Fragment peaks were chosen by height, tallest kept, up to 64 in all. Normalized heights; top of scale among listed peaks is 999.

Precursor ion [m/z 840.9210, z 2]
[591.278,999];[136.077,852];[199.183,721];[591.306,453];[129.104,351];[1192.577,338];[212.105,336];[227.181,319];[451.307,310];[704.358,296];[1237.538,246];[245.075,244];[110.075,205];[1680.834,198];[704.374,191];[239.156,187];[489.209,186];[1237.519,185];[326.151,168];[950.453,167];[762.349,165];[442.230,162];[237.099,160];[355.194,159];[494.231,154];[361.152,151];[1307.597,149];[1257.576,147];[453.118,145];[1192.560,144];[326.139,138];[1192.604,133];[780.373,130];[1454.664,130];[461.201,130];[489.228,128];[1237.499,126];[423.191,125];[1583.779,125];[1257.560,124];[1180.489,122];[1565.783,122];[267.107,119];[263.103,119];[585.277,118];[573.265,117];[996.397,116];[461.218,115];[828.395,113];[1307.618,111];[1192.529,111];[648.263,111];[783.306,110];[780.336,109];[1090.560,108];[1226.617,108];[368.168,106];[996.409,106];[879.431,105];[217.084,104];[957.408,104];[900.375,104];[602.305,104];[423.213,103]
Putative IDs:
1. LIFDPNNYLPKESM 99%
Elemental formula: C77H117N17O23S
Calculated monoisotopic mass: 1679.8229 Da
Error: +2.7 ppm
Share of listed intensity explained: 40%
Cleavages seen: 7 of 13
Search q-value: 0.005
Protein: Apolipoprotein B-100 (APOB, P04114)
Taxon: Homo sapiens
Precursor neutral mass: 1679.827 Da
Order taken from the database: P5-Y8, K11-E12, S13-M14
Interpreted peaks:
[591.278,999] "y(5)";[136.077,852] "imm(Y)";[199.183,721] "a(2)";[591.306,453] "?";[129.104,351] "?";[1192.577,338] "?";[212.105,336] "?";[227.181,319] "b(2)";[451.307,310] "?";[704.358,296] "y(6)";[1237.538,246] "?";[245.075,244] "?";[110.075,205] "?";[1680.834,198] "p";[704.374,191] "?";[239.156,187] "?";[489.209,186] "internal PNNY";[1237.519,185] "?";[326.151,168] "internal PNN";[950.453,167] "?";[762.349,165] "?";[442.230,162] "internal PKES";[237.099,160] "y(2)";[355.194,159] "internal PKE";[494.231,154] "y(4)";[361.152,151] "?";[1307.597,149] "y(11)";[1257.576,147] "?";[453.118,145] "?";[1192.560,144] "y(10)";[326.139,138] "?";[1192.604,133] "?";[780.373,130] "?";[1454.664,130] "y(12)";[461.201,130] "?";[489.228,128] "?";[1237.499,126] "?";[423.191,125] "?";[1583.779,125] "?";[1257.560,124] "?";[1180.489,122] "?";[1565.783,122] "?";[267.107,119] "?";[263.103,119] "?";[585.277,118] "?";[573.265,117] "y(5)-H2O";[996.397,116] "?";[461.218,115] "?";[828.395,113] "?";[1307.618,111] "?";[1192.529,111] "?";[648.263,111] "?";[783.306,110] "?";[780.336,109] "?";[1090.560,108] "b(9)";[1226.617,108] "?";[368.168,106] "?";[996.409,106] "?";[879.431,105] "?";[217.084,104] "?";[957.408,104] "?";[900.375,104] "?";[602.305,104] "?";[423.213,103] "?"

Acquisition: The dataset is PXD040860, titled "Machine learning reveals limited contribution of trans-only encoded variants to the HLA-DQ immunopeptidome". Origin (species): Homo sapiens. Conditions of this sample: run type: fraction series; strain: IHW09072; material: HLA-homozygous B lymphoblastoid cells; medium: RPMI with 15% fetal bovine serum and sodium pyruvate; extract: HLA-DQ-bound peptides (SPVL3 antibody affinity eluate); fraction: RP-HPLC fraction 24. Was there a digestion step? No, the peptides were measured without protease treatment. The instrument was TripleTOF 5600.